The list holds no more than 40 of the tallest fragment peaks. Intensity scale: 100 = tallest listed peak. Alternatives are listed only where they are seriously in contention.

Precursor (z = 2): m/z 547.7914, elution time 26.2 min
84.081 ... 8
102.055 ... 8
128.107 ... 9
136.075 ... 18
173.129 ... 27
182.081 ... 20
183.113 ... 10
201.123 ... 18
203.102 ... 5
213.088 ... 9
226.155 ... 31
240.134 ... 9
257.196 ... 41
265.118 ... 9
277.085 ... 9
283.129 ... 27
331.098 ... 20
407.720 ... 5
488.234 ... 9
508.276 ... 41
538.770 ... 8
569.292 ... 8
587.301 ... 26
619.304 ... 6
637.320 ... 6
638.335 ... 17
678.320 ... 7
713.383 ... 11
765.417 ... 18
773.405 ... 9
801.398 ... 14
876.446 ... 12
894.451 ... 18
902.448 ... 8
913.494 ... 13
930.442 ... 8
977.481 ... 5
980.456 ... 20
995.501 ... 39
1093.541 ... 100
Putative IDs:
* VTEKEPKTY [99%]
Mods: none
Elemental formula: C49H79N11O17
Explained intensity: 55%
Bond coverage: 7 of 8
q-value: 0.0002
Protein: Zinc finger protein 280C (ZNF280C, Q8ND82)
Protein positions: 305-313
Organism: Homo sapiens
Neutral mass: 1093.568 Da
Residues whose order the peaks leave open: P6-K7
Assigned peaks: 182.081 -> y1; 283.129 -> y2; 508.276 -> y4; 637.320 -> y5; 765.417 -> y6; 894.451 -> y7; 995.501 -> y8; 201.123 -> b2; 587.301 -> b5; 913.494 -> b8; 265.118 -> y2-H2O; 619.304 -> y5-H2O; 876.446 -> y7-H2O; 977.481 -> y8-H2O; 183.113 -> b2-H2O; 569.292 -> b5-H2O; 173.129 -> a2; 226.155 -> int PK; 488.234 -> int TEKE; 84.081 -> imm(K-NH3); 102.055 -> imm(E); 136.075 -> imm(Y)

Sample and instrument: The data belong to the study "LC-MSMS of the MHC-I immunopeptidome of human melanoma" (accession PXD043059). The sample derives from Homo sapiens. Sample conditions: extract: MHC class I immunoprecipitated peptides. The samples were not digested with a protease. Spectra were acquired on orbitrap.